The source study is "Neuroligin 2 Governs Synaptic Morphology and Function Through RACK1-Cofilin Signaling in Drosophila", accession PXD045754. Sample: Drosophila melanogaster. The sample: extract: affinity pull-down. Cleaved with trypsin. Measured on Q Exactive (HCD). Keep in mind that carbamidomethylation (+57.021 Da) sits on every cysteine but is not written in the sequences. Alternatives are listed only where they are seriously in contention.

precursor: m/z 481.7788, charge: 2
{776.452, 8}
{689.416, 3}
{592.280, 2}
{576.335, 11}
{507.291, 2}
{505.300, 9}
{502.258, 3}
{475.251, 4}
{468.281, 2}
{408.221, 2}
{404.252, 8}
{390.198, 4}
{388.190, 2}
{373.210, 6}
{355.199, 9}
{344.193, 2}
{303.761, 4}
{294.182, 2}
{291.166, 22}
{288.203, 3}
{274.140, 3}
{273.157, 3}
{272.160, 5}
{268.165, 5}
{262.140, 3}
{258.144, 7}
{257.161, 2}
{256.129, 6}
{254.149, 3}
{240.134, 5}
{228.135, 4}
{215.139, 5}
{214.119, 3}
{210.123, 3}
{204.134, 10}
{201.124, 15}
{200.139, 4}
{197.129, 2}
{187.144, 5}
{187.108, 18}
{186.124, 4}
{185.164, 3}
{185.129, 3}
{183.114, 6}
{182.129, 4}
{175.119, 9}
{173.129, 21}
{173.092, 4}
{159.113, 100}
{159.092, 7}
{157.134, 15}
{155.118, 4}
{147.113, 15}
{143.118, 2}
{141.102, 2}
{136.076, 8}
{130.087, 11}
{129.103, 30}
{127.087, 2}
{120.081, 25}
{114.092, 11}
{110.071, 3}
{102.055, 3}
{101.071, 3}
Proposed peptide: SVSLATLSGK
Estimated confidence: very high
Order not fixed by the main ion series: S1-V2
Peak assignments:
- y1, 147.11
- y2, 204.13
- y3, 291.17
- y4, 404.25
- y5, 505.30
- y6, 576.34
- y7, 689.42
- y8, 776.45
- b2, 187.11
- b3, 274.14
- y1-18, 129.10
- y1-17, 130.09
- y2-18, 186.12
- y3-18, 273.16
- b3-18, 256.13
- a2, 159.11
- internal-LA-28, 157.13
- internal-AT, 173.09
- internal-SL-28, 173.13
- internal-SL-18, 183.11
- internal-LA, 185.13
- internal-TL-28, 187.14
- internal-TL-18, 197.13
- internal-SL, 201.12
- internal-TL, 215.14
- internal-LSG-18, 240.13
- internal-SLA-18, 254.15
- internal-LSG, 258.14
- internal-SLA, 272.16
- internal-SLAT, 373.21